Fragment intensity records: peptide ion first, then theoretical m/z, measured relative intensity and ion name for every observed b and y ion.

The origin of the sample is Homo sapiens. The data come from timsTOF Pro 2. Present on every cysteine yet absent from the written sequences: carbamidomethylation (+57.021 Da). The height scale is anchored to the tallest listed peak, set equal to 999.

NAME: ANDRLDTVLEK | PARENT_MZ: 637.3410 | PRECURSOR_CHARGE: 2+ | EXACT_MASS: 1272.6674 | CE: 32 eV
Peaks
276.155 967 [y2+] / 389.239 677 [y3+] / 457.215 537 [b4+] / 488.308 730 [y4+] / 589.356 322 [y5+] / 685.326 999 [b6+]
704.383 440 [y6+] / 786.374 548 [b7+] / 885.442 859 [b8+] / 998.527 419 [b9+] / 1088.595 118 [y9+] / 1127.569 730 [b10+]
//

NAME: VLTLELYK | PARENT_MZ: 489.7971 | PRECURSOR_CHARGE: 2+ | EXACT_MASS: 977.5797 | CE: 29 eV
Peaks
213.160 90 [b2+] / 310.176 279 [y2+] / 314.207 104 [b3+] / 423.260 56 [y3+] / 427.292 49 [b4+] / 552.303 151 [y4+]
556.334 47 [b5+] / 665.387 126 [y5+] / 766.435 999 [y6+] / 879.519 282 [y7+]
//

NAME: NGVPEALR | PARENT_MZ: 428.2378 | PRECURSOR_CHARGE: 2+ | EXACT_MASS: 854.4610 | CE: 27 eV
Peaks
288.203 999 [y2+] / 497.235 335 [b5+] / 568.273 189 [b6+] / 585.336 589 [y5+] / 681.357 254 [b7+] / 684.404 897 [y6+]
741.425 200 [y7+]
//

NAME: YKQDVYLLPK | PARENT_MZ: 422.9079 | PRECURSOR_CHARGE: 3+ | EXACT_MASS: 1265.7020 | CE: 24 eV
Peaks
244.166 601 [y2+] / 268.129 661 [b4++] / 292.166 225 [b2+] / 317.202 563 [y5++] / 357.250 466 [y3+] / 420.224 556 [b3+]
470.334 871 [y4+] / 535.251 871 [b4+] / 552.327 623 [y9++] / 633.397 811 [y5+] / 634.320 999 [b5+] / 732.465 526 [y6+]
797.383 353 [b6+] / 847.492 240 [y7+] / 910.467 315 [b7+]
//